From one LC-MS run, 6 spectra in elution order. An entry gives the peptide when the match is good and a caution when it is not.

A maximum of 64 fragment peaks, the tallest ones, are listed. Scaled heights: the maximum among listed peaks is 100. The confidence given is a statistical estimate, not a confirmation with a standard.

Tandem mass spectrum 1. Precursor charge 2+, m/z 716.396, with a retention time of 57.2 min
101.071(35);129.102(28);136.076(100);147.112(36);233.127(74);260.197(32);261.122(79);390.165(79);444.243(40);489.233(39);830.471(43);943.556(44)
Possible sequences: {"PYEVLSQAGNLLK": "confident, 99%"}
Modifications: none
Ions assigned: 101.071 [immonium Q]; 129.102 [y1-H2O]; 136.076 [immonium Y]; 147.112 [y1]; 233.127 [a2]; 260.197 [y2]; 261.122 [b2]; 390.165 [b3]; 489.233 [b4]; 830.471 [y8]; 943.556 [y9]

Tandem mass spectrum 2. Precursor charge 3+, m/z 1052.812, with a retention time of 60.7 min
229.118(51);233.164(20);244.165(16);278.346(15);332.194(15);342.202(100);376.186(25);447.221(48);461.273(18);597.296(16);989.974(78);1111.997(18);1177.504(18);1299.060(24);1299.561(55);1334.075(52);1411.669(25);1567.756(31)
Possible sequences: {"LDLFADEEDEPNAEGVGEASDKNLSSFEK via the M+1 peak": "fairly confident, 90%"}
Modifications: none
Ions assigned: 229.118 [b2]; 332.194 [int. LFA]; 342.202 [b3]; 376.186 [int. DLF]; 447.221 [int. DLFA]; 597.296 [y5]; 989.974 [y19²⁺]; 1111.997 [y21²⁺]; 1177.504 [b10]; 1334.075 [y25²⁺]; 1411.669 [y13]; 1567.756 [y15]

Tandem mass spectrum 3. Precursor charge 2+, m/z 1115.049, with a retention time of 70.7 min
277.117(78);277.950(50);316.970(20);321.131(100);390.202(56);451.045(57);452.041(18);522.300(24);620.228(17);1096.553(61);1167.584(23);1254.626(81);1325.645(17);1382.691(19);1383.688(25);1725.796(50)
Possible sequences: {"FELLDNNGASAGTSDTISFLR via the M+1 peak": "fairly confident, 90%"}
Modifications: none
Ions assigned: 277.117 [b2]; 390.202 [b3]; 522.300 [y4]; 1096.553 [y10]; 1167.584 [y11]; 1254.626 [y12]; 1325.645 [y13]; 1382.691 [y14]; 1383.688 [y14 iso1]; 1725.796 [y17]

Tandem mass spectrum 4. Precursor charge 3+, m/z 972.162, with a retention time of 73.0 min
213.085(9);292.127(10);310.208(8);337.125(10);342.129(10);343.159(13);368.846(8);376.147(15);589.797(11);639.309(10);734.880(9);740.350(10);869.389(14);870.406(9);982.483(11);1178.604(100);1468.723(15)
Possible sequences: {"VLSQFSTLNPDEYQLPVIETGSSNFK via the M+1 peak": "tentative, 55%"}
Ions assigned: 213.085 [int. PD]; 292.127 [int. YQ]; 310.208 [int. LPV]; 342.129 [int. PDE]; 589.797 [y11²⁺]; 639.309 [y6]; 740.350 [y7]; 869.389 [y8]; 982.483 [y9]; 1178.604 [y11]

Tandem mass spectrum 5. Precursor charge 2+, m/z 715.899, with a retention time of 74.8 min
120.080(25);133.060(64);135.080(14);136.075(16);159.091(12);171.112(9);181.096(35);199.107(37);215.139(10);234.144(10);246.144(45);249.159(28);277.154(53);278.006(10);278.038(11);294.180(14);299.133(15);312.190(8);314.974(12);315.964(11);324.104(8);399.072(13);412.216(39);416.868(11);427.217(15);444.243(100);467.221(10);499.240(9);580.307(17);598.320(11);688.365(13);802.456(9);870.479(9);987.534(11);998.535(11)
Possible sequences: {"YLLPSNISVPTIN": "fairly confident, 90%"}
Modifications: none
Ions assigned: 133.060 [y1]; 136.075 [immonium Y]; 171.112 [int. PT-CO]; 181.096 [int. PT-H2O]; 199.107 [int. PT]; 215.139 [int. TI]; 246.144 [y2]; 249.159 [a2]; 277.154 [b2]; 294.180 [int. PTI-H2O]; 299.133 [int. PSN]; 312.190 [int. PTI]; 412.216 [int. LPSN]; 427.217 [y4-NH3]; 444.243 [y4]; 598.320 [int. PSNISV]; 688.365 [b6]

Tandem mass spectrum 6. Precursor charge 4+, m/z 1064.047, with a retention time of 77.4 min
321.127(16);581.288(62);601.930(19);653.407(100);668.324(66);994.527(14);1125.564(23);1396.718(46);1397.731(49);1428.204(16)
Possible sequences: {"RGNVLIPEDMISAPPLISLGITNSSDQSSFQSNISPSYSK via the M+3 peak": "tentative, 50%"}
Ions assigned: 581.288 [y5]; 653.407 [b6]; 668.324 [y6]; 994.527 [b9]; 1125.564 [b10]; 1396.718 [b13]; 1397.731 [b13 iso1]

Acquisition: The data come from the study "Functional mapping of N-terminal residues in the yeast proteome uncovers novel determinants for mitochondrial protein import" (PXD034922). The specimen is from Saccharomyces cerevisiae. The study tests whether N-terminal acetyltransferases NatA, NatB and NatC bind translating ribosomes that make specific sets of proteins, especially mitochondrial precursors for NatC. Protein A-tagged catalytic subunits (Ard1p, Nat3p, Mak3p) were immunoprecipitated by selective translating ribosome affinity purification, with an untagged strain as control. Co-purified proteins were identified by label-free LC-MS/MS in two independent experiments. Sample details: strain: BY4741; material: cells; genotype: NAT3-protein A tagged; treatment: bait Nat3p (NatB); extract: IgG affinity purification of translating ribosomes (sel-TRAP). Proteolysis was carried out with trypsin. Which instrument and fragmentation? Q Exactive and HCD.